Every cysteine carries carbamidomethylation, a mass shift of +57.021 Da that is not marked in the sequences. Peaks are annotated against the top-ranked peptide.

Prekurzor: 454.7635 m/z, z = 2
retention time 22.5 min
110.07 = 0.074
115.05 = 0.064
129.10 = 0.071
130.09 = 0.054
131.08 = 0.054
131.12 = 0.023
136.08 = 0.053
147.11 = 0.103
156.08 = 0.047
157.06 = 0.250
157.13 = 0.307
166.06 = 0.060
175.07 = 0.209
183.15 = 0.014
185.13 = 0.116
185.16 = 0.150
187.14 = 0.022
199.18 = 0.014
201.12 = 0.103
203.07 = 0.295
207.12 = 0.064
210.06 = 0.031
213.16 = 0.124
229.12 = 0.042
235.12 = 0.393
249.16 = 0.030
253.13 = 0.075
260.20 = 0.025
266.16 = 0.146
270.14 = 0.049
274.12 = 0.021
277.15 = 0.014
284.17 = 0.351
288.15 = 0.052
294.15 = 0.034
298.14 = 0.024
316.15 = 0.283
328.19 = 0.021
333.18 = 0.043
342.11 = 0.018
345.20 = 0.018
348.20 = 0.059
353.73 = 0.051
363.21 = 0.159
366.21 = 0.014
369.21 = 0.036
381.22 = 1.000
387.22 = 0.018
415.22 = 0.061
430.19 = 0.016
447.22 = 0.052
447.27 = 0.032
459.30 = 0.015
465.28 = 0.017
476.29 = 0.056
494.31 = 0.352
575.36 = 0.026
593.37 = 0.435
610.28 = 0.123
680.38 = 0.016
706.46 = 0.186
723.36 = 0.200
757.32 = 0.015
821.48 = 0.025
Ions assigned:
  147.11 y1
  284.17 y2
  381.22 y3
  494.31 y4
  593.37 y5
  706.46 y6
  353.73 y6++
  821.48 y7
  203.07 b2
  316.15 b3
  415.22 b4
  129.10 y1-H2O
  130.09 y1-NH3
  266.16 y2-H2O
  363.21 y3-H2O
  476.29 y4-H2O
  298.14 b3-H2O
  175.07 a2
  288.15 a3
  387.22 a4
  185.16 internal IV-CO
  201.12 internal DI-CO
  207.12 internal PH-CO
  213.16 internal IV
  229.12 internal DI
  235.12 internal PH
  328.19 internal DIV
  348.20 internal LPH
  447.27 internal VLPH
  110.07 H immonium
Ranking:
#1 SDIVLPHK 99%
Modified residues: none | Formula: C41H69N11O12 | Calculated monoisotopic mass: 907.5127 Da | Precursor error: -0.3 ppm | Explained intensity: 72% | Bonds covered: 7 of 7 | Precursor neutral mass: 907.512 Da

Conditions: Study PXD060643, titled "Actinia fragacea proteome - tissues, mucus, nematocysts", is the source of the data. Organism(s): Actinia fragacea. The protease used was trypsin. Run on Q Exactive HF.